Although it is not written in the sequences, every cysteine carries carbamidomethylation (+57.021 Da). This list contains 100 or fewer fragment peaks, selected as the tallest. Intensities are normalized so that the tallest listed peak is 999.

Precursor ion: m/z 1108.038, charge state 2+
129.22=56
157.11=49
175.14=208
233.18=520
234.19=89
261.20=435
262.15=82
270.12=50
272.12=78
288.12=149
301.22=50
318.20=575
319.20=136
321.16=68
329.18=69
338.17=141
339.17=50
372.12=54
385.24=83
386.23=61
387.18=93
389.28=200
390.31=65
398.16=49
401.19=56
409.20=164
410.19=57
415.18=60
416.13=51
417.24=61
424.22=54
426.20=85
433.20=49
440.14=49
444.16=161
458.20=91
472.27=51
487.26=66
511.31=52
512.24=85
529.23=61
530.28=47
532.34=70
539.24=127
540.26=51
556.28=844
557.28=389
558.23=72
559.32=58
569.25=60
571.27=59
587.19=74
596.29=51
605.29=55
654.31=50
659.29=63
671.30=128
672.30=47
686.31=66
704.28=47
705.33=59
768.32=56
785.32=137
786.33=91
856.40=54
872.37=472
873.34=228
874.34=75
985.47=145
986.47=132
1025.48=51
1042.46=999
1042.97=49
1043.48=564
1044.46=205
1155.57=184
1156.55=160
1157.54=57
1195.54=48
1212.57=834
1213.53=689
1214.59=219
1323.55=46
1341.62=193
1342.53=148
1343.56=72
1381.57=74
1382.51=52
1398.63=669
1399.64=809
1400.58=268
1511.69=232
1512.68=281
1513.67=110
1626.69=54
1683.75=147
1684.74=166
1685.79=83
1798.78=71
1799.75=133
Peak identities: y1-H2O+ at 157.11; y1+ at 175.14; a2+ at 233.18; b2+ at 261.20; b3+ at 318.20; y2-NH3+ at 321.16; y2+ at 338.17; a4+ at 389.28; y3+ at 409.20; y3+ isotope at 410.19; b4+ at 417.24; b5+ at 532.34; y4-NH3+ at 539.24; y4-NH3+ isotope at 540.26; y4+ at 556.28; y4+ isotope at 557.28; b6-H2O+ at 571.27; y5-NH3+ at 654.31; y5+ at 671.30; y5+ isotope at 672.30; b7-H2O+ at 686.31; b7+ at 704.28; y6-NH3+ at 768.32; y6+ at 785.32; b9-H2O+ at 856.40; y7+ at 872.37; y7+ isotope at 873.34; y8+ at 985.47; y9+ at 1042.46; y10+ at 1155.57; y10+ isotope at 1156.55; y11-NH3+ at 1195.54; y11+ at 1212.57; y11+ isotope at 1213.53; y12-H2O+ at 1323.55; y12+ at 1341.62; y12+ isotope at 1342.53; y13-NH3+ at 1381.57; y13-NH3+ isotope at 1382.51; y13+ at 1398.63; y14+ at 1511.69; y15+ at 1626.69; y16+ at 1683.75; y16+ isotope at 1684.74; y17+ at 1798.78
First choice: FLGVDGDLGEGLGLSNDFAYR [high, 99%]
Modifications: none | Elemental formula: C99H147N25O33 | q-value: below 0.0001 | Protein match: Extracellular solute-binding protein, family 3 (Tery_1998, Q113S7) | Organism: Trichodesmium erythraeum

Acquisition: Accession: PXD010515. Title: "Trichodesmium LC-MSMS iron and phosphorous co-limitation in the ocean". Taxon: Trichodesmium erythraeum IMS101. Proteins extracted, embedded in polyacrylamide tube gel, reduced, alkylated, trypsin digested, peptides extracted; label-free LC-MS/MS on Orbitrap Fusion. The sample: strain: IMS101. Digestion was done with trypsin. Acquired on Orbitrap Fusion. Fragment masses are of low resolution, good to about 0.5 m/z.